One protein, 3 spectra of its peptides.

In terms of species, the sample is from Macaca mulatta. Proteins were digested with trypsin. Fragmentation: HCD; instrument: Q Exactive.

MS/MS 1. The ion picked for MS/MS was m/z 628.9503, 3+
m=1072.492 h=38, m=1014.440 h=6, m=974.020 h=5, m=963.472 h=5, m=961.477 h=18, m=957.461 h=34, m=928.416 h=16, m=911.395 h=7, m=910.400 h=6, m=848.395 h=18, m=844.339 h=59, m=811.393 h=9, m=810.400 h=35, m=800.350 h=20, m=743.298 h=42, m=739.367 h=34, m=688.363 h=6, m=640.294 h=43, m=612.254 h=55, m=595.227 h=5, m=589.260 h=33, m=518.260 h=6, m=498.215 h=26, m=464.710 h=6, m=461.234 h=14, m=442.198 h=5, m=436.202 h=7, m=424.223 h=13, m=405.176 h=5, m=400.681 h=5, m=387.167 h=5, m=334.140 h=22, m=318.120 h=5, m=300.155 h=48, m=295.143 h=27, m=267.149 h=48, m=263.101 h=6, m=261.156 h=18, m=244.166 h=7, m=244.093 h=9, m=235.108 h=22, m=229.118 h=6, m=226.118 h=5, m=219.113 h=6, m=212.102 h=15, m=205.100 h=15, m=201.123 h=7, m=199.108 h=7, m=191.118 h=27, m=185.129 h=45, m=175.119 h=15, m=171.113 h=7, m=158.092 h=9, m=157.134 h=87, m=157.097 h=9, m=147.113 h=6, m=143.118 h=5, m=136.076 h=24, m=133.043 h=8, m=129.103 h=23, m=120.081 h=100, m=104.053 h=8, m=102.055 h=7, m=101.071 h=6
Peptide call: TPENFPNAGLTMNYC(+57.02)R
Chance of being right: 0.99
Ion assignments: 175.119 is y1 | 498.215 is y3 | 612.254 is y4 | 743.298 is y5 | 844.339 is y6 | 1014.440 is y8 | 199.108 is b2 | 442.198 is b4 | 589.260 is b5 | 800.350 is b7 | 928.416 is b9 | 158.092 is y1-NH3 | 318.120 is y2-NH3 | 595.227 is y4-NH3 | 910.400 is b9-H2O | 911.395 is b9-NH3 | 171.113 is a2 | 300.155 is a3 | 212.102 is int PN | 244.093 is int EN | 102.055 is imm E | 104.053 is imm M | 120.081 is imm F | 133.043 is imm C(cam) | 136.076 is imm Y
Looks chimeric with: ALDFAVSEYNK [z=2] - 147.113 is y1 | 185.129 is b2 | 261.156 is y2 | 518.260 is b5 | 640.294 is y5 | 739.367 is y6 | 810.400 is y7 | 957.461 is y8 | 1072.492 is y9

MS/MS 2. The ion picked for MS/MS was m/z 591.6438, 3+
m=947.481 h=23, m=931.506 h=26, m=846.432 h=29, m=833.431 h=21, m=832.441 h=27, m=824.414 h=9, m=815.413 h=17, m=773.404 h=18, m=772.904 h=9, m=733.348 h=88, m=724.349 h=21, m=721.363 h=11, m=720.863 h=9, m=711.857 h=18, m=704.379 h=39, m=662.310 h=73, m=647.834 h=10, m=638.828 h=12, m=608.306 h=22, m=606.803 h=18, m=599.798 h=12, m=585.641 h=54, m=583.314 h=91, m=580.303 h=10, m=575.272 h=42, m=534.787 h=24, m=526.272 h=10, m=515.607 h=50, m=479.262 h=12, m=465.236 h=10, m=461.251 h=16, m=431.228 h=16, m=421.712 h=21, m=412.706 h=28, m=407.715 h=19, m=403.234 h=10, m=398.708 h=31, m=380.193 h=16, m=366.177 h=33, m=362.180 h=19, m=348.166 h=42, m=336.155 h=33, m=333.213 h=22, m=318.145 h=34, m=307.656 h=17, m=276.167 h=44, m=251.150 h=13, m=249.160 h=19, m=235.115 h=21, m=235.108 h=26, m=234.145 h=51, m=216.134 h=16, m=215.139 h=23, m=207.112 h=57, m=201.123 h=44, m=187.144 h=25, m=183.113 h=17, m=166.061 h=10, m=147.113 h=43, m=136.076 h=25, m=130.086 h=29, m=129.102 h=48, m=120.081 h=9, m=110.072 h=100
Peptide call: EVHLEPHVQEIEVSK
Chance of being right: 0.99
Ion assignments: 147.113 is y1 | 234.145 is y2 | 333.213 is y3 | 704.379 is y6 | 832.441 is y7 | 931.506 is y8 | 534.787 is y9++ | 583.314 is y10++ | 647.834 is y11++ | 772.904 is y13++ | 515.607 is y13+++ | 366.177 is b3 | 479.262 is b4 | 608.306 is b5 | 421.712 is b7++ | 599.798 is b10++ | 720.863 is b12++ | 129.102 is y1-H2O | 130.086 is y1-NH3 | 216.134 is y2-H2O | 815.413 is y7-NH3 | 407.715 is y7-H2O++ | 638.828 is y11-H2O++ | 348.166 is b3-H2O | 461.251 is b4-H2O | 412.706 is b7-H2O++ | 526.272 is b9-H2O++ | 711.857 is b12-H2O++ | 201.123 is a2 | 585.641 is prec-H2O+++ | 251.150 is int HL | 362.180 is int HLE-H2O | 380.193 is int HLE | 110.072 is imm H | 721.363 is b12++ iso1
Looks chimeric with: SFTLASPSDTR [z=2] - 235.108 is b2 | 276.167 is y2 | 336.155 is b3 | 662.310 is y6 | 733.348 is y7 | 846.432 is y8 | 947.481 is y9

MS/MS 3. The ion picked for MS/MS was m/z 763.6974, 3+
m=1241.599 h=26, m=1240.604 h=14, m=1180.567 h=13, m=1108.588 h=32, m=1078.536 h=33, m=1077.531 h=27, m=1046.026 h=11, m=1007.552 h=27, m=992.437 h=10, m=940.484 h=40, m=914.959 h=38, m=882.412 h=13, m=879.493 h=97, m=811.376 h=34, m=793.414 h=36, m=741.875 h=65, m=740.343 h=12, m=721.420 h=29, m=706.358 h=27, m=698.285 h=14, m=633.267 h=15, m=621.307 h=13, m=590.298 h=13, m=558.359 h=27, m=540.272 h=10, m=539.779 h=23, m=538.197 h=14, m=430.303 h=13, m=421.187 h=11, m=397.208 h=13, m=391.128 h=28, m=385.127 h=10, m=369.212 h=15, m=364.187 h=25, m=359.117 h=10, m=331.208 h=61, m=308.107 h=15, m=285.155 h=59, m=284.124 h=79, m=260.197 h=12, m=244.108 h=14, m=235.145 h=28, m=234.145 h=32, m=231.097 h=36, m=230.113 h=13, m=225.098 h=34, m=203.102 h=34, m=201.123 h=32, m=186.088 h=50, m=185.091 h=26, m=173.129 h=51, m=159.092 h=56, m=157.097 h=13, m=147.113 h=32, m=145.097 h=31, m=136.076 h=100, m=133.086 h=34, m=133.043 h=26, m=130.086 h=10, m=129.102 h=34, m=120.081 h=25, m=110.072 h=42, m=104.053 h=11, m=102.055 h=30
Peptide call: TEC(+57.02)FITGWGETQGTYGAGLLK
Chance of being right: 0.99
Ion assignments: 147.113 is y1 | 260.197 is y2 | 430.303 is y4 | 558.359 is y6 | 721.420 is y7 | 879.493 is y9 | 1007.552 is y10 | 231.097 is b2 | 391.128 is b3 | 538.197 is b4 | 129.102 is y1-H2O | 130.086 is y1-NH3 | 633.267 is b5-H2O | 203.102 is a2 | 186.088 is int GAG | 421.187 is int C(+57.02)FI | 102.055 is imm E | 120.081 is imm F | 133.043 is imm C(cam) | 136.076 is imm Y | 159.092 is imm W

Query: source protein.
Plasminogen (PLG, P12545).

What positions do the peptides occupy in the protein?
TPENFPNAGLTMNYCR (412-427), EVHLEPHVQEIEVSK (642-656), TECFITGWGETQGTYGAGLLK (697-717).

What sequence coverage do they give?
Sequence coverage is 6% (52 of 810 residues).